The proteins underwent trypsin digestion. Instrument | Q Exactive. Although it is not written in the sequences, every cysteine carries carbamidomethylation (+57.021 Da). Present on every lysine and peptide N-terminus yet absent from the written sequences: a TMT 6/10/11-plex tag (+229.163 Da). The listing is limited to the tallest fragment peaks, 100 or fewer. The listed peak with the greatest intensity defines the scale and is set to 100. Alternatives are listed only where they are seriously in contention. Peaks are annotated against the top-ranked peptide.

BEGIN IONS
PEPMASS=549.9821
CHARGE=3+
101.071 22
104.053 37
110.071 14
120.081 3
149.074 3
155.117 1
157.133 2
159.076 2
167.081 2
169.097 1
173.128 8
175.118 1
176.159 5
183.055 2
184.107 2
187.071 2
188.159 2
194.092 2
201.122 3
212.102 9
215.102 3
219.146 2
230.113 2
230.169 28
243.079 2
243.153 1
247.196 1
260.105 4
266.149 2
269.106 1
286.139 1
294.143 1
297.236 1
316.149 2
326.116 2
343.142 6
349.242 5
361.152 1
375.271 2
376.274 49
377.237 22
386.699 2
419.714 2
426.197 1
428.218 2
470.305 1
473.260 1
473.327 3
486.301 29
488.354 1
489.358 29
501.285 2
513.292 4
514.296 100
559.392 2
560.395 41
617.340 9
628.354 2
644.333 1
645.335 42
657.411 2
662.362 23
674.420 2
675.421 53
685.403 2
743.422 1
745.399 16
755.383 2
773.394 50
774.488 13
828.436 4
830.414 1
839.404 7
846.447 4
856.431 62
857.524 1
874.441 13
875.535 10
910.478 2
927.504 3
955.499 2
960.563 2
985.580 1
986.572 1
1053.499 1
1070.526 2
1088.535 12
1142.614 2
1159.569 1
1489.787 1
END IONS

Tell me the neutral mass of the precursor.
The neutral mass is 1646.924 Da, from (m/z − 1.00728) × 3.

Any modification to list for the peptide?
No, none.

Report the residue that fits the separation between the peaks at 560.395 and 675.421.
Gap: 115.026 | Match: aspartate (D) | Residue mass: 115.027

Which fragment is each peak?
514.296 b2 | 856.431 b5-H2O | 675.421 y4 | 773.394 b4 | 376.274 y1 | 645.335 b3 | 560.395 y3 | 104.053 imm M | 486.301 a2 | 489.358 y2 | 230.169 tag ion | 101.071 imm Q | 377.237 b1 | 745.399 a4 | 110.071 imm H | 874.441 b5 | 774.488 y5 | 1088.535 b7 | 875.535 y6 | 617.340 a3 | 212.102 QT-H2O internal | 173.128 TV-CO internal | 343.142 MQT-H2O internal | 349.242 a1 | 260.105 MQ internal | 846.447 a5 | 215.102 VD internal | 201.122 TV internal | 120.081 imm F | 1070.526 b7-H2O | 159.076 DA-CO internal | 316.149 TVD internal | 657.411 y4-H2O | 230.113 QT internal | 955.499 b6-H2O | 755.383 b4-H2O | 187.071 DA internal | 286.139 VDA internal | 986.572 y7-NH3 | 361.152 MQT internal | 1159.569 b8 | 269.106 HM internal | 857.524 y6-H2O | 985.580 y7-H2O

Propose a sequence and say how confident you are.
{"FHMQTVDALK": "99%"}